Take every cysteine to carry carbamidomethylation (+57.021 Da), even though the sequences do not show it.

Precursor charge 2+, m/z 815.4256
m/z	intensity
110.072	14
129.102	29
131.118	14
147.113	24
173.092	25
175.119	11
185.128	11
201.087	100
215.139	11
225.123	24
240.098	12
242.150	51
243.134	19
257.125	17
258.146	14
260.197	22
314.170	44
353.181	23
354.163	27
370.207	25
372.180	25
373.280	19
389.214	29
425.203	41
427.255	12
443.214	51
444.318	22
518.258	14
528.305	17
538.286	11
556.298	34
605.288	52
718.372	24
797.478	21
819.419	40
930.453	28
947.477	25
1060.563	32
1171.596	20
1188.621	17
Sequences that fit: {"AELQQLQTLSENQK": "99%"}
Modifications: none
Elemental formula: C68H116N20O26
Monoisotopic mass: 1628.8370 Da
Precursor mass error: -0.2 ppm
Intensity explained: 67%
Bonds covered: 11 of 13
Residues the ladder does not order: A1-E2, N12-Q13
Peak annotations: y1-H2O at 129.102, y1 at 147.113, a2 at 173.092, b2 at 201.087, internal TL at 215.139, internal EL-H2O at 225.123, internal LQ at 242.150, internal EL at 243.134, internal QQ at 257.125, y2-NH3 at 258.146, b3 at 314.170, internal LQQ at 370.207, y3 at 389.214, b4-NH3 at 425.203, y4 at 518.258, y5 at 605.288, y6 at 718.372, y7 at 819.419, y8-NH3 at 930.453, y8 at 947.477, y9 at 1060.563, y10-NH3 at 1171.596, y10 at 1188.621

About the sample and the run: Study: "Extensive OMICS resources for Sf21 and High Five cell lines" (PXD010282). Species listed for the study: Spodoptera frugiperda and Trichoplusia ni. Conditions of this sample: strain: Sf21; material: cells; extract: tryptic peptides, high pH reversed-phase prefractionated; method: MaxQuant Andromeda peak list, HCD FTMS. For digestion, trypsin was used. Peaks come from MaxQuant's processed lists, in which most multiply charged fragments are given as 1+.